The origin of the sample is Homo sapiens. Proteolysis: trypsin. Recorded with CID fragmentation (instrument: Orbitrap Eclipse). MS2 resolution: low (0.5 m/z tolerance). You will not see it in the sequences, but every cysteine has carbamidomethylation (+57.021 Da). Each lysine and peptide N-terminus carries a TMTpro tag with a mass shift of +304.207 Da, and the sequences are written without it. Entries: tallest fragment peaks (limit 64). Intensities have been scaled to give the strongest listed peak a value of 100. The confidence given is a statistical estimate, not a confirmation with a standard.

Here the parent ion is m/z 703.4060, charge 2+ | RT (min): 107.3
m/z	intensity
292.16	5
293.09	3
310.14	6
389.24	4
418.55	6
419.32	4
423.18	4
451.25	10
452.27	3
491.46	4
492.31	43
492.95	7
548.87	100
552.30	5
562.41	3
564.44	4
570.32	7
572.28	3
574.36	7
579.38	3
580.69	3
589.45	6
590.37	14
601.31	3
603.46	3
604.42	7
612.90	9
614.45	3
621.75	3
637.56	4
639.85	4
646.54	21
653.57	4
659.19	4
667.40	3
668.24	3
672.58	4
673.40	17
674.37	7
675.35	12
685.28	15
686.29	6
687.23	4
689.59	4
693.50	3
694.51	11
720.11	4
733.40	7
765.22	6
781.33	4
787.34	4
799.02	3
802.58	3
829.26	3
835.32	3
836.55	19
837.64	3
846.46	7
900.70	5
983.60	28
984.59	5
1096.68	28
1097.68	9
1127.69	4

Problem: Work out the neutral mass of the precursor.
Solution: By the relation M = (m/z − 1.00728) × 2, M is 1404.797 Da.

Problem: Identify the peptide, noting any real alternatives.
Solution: LGVVYFLQY
Certainty: very strong, 99%

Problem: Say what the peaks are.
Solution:
* 292.16 = y_2-H2O
* 310.14 = y_2
* 423.18 = y_3
* 552.30 = y_4-H2O
* 570.32 = y_4
* 574.36 = b_3
* 673.40 = b_4
* 674.37 = b_4 M+1
* 694.51 = parent-H2O^2
* 733.40 = y_5
* 836.55 = b_5
* 837.64 = b_5 M+1
* 983.60 = b_6
* 984.59 = b_6 M+1
* 1096.68 = b_7
* 1097.68 = b_7 M+1

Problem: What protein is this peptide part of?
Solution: Protein sel-1 homolog 1 (SEL1L, Q9UBV2), residues 712 to 720.

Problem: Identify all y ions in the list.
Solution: y2, y3, y4 and y5.

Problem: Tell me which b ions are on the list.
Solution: b3, b4, b5, b6 and b7.